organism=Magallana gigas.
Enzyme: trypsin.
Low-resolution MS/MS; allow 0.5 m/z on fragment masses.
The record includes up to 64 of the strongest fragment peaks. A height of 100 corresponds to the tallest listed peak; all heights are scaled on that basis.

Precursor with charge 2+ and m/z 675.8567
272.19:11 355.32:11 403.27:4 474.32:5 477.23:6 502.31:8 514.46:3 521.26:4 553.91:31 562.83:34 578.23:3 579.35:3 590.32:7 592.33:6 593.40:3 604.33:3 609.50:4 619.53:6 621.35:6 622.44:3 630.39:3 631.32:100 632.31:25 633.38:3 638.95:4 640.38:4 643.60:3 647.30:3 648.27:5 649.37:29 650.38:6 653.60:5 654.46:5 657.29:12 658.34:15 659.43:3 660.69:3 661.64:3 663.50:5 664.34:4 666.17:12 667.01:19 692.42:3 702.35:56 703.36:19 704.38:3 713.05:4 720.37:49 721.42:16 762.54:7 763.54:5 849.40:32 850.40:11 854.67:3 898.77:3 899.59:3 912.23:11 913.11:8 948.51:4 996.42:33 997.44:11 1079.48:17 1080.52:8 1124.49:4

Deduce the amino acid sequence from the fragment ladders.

The precursor ion (m/z 675.8567, charge 2+) has a neutral mass of 1349.699 Da.

y ions in order from the C-terminus, measured from water plus a proton (19.018):
y2 272.19: +253.17 = a gap that may be P + R (this step gives no order)
y3 403.27: +131.08 = M
y5 631.32: +228.05 = a gap that may be D + L/I, or E + V, or M + P, or N + N (this step gives no order)
y6 702.35: +71.03 = A
y7 849.40: +147.05 = F
y8 996.42: +147.02 = F
y9 1124.49: +128.07 = K/Q
Whole peptide (MH+) minus the last y ion: 226.22 = a gap that may be E + P, or L/I + L/I (this step gives no order)

From the N-terminus, the b series, with one proton (1.007) as its origin:
b? 355.32: +354.31 = a gap, left open
b? 502.31: +146.99 = F
b? 649.37: +147.06 = F
b? 720.37: +71.00 = A
b? 948.51: +228.14 = a gap that may be D + L/I, or E + V, or M + P, or N + N (this step gives no order)
b? 1079.48: +130.97 = M
Remaining mass between the last b ion and MH+ - H2O: 253.22 = a gap that may be P + R (this step gives no order)

Combined: [226.22](K/Q)FFA[228.14]M[253.17]. These steps give only the mass of each gap.

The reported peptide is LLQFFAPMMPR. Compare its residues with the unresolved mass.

Gap 226.22 -> LL (226.168)
Gap 228.14 -> PM (228.093)
Gap 253.17 -> PR (253.154)
Whole peptide: calculated 1349.699 Da, measured 1349.699.

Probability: 99%
Peak identities:
- 272.19: y2
- 355.32: b3
- 403.27: y3
- 474.32: a4
- 502.31: b4
- 562.83: y9^2+
- 621.35: a5
- 631.32: y5
- 649.37: b5
- 650.38: b5 M+1
- 667.01: prec-18^2+
- 692.42: a6
- 702.35: y6
- 720.37: b6
- 721.42: b6 M+1
- 849.40: y7
- 850.40: y7 M+1
- 948.51: b8
- 996.42: y8
- 997.44: y8 M+1
- 1079.48: b9
- 1080.52: b9 M+1
- 1124.49: y9